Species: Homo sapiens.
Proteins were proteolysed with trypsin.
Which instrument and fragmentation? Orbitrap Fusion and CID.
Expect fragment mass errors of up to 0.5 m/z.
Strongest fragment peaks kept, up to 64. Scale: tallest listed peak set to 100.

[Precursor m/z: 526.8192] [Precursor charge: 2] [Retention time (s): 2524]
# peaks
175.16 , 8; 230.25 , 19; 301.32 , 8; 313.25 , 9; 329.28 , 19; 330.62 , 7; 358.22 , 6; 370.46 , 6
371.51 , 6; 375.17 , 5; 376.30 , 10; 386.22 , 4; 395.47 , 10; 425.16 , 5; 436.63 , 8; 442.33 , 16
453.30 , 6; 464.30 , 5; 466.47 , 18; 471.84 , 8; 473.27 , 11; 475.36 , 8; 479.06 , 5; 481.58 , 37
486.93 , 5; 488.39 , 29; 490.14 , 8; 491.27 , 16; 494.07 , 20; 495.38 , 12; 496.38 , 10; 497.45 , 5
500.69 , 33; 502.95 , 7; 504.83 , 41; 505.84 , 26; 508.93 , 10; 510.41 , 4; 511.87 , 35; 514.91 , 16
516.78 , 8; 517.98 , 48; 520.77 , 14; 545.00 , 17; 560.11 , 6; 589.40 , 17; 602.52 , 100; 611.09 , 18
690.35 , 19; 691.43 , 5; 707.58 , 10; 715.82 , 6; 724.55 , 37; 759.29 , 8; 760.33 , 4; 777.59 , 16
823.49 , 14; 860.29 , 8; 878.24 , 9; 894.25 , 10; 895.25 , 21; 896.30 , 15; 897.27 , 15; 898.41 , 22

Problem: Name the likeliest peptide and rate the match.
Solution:
- (tmt)-VLFTSTR | 0.99

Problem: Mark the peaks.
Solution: 175.16 -> y1, 301.32 -> a1, 329.28 -> b1, 442.33 -> b2, 464.30 -> y4, 517.98 -> precursor-H2O^2+, 589.40 -> b3, 611.09 -> y5, 690.35 -> b4, 691.43 -> b4 isotope, 724.55 -> y6, 777.59 -> b5